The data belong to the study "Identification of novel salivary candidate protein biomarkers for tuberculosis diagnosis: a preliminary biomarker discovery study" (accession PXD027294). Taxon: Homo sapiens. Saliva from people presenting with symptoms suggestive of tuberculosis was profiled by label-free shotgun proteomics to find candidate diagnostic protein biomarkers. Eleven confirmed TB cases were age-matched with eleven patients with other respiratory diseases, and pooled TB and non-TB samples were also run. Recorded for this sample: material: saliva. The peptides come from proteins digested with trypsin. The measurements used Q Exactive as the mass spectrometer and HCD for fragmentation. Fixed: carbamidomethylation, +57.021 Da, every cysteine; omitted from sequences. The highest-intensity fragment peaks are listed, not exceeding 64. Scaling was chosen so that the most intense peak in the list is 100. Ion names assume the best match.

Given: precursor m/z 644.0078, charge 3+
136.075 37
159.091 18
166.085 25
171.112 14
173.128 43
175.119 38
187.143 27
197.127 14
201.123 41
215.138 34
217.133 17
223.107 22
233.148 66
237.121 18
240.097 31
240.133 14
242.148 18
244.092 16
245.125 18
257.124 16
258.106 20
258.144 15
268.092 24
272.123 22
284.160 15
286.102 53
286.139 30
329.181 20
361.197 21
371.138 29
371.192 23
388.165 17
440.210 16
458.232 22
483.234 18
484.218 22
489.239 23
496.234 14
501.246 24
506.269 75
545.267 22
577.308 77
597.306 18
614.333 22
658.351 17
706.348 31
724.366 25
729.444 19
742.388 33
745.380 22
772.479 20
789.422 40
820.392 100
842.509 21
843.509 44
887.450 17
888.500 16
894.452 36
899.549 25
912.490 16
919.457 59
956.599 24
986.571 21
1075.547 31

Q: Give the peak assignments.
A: {"175.119": "y1 +R", "506.269": "y4 +PFS", "577.308": "y5 +A", "706.348": "y6 +E", "820.392": "y7 +N", "919.457": "y8 +V", "1075.547": "y10 +GV", "257.124": "b2 +QQ", "388.165": "b3 +M", "501.246": "b4 +I", "614.333": "b5 +L", "742.388": "b6 +Q", "912.490": "b8 +IG", "245.125": "y2-NH3", "489.239": "y4-NH3", "240.097": "b2-NH3", "371.138": "b3-NH3", "483.234": "b4-H2O", "484.218": "b4-NH3", "597.306": "b5-NH3"}

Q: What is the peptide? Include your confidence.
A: QQMILQIGVVNEAPFSR - strong

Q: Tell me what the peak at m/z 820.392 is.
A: m/z 820.392 is due to y7, that is, the last 7 residues (NEAPFSR), charge 1+.

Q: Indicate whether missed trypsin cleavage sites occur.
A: The peptide contains none.